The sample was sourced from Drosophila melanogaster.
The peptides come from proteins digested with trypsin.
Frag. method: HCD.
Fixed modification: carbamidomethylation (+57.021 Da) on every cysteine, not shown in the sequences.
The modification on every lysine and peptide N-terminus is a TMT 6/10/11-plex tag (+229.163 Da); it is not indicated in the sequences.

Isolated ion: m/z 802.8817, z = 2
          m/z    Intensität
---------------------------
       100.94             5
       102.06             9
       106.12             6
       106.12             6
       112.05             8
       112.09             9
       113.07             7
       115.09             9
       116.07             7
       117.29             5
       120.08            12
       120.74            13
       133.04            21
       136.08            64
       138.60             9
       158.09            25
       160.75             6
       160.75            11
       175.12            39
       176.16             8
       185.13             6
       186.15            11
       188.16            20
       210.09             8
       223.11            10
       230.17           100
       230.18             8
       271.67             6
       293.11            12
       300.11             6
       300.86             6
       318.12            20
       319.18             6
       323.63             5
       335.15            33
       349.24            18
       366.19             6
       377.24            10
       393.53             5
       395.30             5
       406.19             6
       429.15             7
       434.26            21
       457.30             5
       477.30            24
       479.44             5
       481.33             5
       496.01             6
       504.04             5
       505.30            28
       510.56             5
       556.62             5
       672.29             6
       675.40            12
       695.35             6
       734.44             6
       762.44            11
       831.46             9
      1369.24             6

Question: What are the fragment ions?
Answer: 175.12 -> y1+ | 335.15 -> y2+ | 377.24 -> b1+ | 434.26 -> b2+ | 505.30 -> b3+ | 675.40 -> b5+ | 762.44 -> b6+ | 158.09 -> y1-NH3+ | 318.12 -> y2-NH3+ | 831.46 -> b7-H2O+ | 349.24 -> a1+ | 477.30 -> a3+ | 734.44 -> a6+ | 185.13 -> int AI | 293.11 -> int YE | 102.06 -> imm(E) | 112.09 -> imm(R-NH3) | 120.08 -> imm(F) | 133.04 -> imm(C(cam)) | 136.08 -> imm(Y) | 230.17 -> whole tag

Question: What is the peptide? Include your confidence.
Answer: FGAIGSSYEECR (confident)

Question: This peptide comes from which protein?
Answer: Dipeptidyl peptidase 3 (DppIII, Q9VHR8), residues 555 to 566 (other genes whose proteins hold it: 2).

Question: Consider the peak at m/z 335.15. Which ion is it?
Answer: You are looking at y2+ at m/z 335.15, which corresponds to the last 2 residues (CR), charge 1+.

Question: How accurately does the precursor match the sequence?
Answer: Against the calculated m/z of 802.8825, the error is -0.9 ppm.